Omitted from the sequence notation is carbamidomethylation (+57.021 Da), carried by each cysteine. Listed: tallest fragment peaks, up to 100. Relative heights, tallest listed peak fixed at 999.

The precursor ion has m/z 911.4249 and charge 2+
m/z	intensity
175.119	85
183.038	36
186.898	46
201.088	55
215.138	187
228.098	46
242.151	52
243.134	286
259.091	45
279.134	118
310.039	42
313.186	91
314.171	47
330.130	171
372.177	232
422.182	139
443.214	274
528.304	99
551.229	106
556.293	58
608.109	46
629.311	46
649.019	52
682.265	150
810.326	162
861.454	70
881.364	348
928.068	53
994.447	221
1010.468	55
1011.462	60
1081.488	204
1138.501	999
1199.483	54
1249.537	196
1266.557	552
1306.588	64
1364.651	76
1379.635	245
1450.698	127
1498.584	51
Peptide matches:
* LEEALQGSLAQMESCR (99%)
Mods: only the fixed ones
Mass error: -2.4 ppm
Backbone bonds with an ion: 13 of 15
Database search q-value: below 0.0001
Observed mass: 1820.835 Da
Residues whose order the peaks leave open: L1-E2, S14-C15
Fragment assignments:
- 175.119: y1
- 201.088: int EA
- 215.138: a2
- 242.151: int LQ
- 243.134: b2
- 259.091: int EE
- 313.186: int ALQ
- 314.171: int EAL
- 330.130: int EEA
- 372.177: b3
- 422.182: y3
- 443.214: b4
- 528.304: a5
- 551.229: y4
- 556.293: b5
- 682.265: y5
- 810.326: y6
- 881.364: y7
- 994.447: y8
- 1081.488: y9
- 1138.501: y10
- 1249.537: y11-NH3
- 1266.557: y11
- 1379.635: y12
- 1450.698: y13

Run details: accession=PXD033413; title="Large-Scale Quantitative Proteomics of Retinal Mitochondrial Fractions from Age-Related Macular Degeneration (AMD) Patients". Origin (species): Homo sapiens. The sample: material: retinal pigment epithelium, organelle-enriched fraction; clinical group: no AMD (Minnesota Grading System stage 1). Protease: trypsin. Acquired on Orbitrap Fusion Lumos.